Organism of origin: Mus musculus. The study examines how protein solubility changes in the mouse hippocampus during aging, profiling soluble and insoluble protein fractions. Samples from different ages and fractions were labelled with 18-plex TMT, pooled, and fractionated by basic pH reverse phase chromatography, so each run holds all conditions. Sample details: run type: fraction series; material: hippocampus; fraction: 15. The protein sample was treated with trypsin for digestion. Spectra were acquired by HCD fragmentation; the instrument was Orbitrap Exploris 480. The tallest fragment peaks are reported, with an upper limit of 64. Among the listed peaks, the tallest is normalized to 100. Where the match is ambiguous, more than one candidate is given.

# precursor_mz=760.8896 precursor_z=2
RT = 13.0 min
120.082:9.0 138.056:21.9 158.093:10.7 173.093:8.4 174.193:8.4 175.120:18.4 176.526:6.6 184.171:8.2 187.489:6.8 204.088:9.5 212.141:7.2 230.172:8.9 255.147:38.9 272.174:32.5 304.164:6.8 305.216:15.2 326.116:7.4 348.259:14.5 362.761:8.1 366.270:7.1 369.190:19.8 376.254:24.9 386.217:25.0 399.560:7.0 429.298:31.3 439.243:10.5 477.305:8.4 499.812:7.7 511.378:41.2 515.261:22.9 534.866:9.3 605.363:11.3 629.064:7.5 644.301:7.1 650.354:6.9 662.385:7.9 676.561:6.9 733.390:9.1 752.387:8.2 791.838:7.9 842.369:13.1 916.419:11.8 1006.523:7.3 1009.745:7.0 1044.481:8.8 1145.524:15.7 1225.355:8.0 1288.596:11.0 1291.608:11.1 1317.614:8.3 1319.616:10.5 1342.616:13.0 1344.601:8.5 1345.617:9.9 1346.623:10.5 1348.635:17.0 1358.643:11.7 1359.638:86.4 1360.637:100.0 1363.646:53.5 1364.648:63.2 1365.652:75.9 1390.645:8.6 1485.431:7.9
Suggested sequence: (tmtpro)-ATQGNTEENPR
Estimated confidence: 99%
Other contenders: none in contention
Mods: a TMTpro tag on the N-terminus | Formula: C55[13C]7H102N18[15N]2O24 | Calculated mass: 1519.7551 Da | Share of listed intensity explained: 28% | Bond coverage: 9 of 10 | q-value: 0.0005 | Species: Mus musculus
Peaks accounted for: y1-NH3 at 158.093, y1 at 175.120, y2-NH3 at 255.147, y2 at 272.174, whole tag at 305.216, a1 at 348.259, y3-NH3 at 369.190, b1 at 376.254, y3 at 386.217, b2 at 477.305, y4 at 515.261, b3 at 605.363, y5 at 644.301, b4 at 662.385, y7-NH3 at 842.369, y8 at 916.419, b7 at 1006.523, y9 at 1044.481, y10 at 1145.524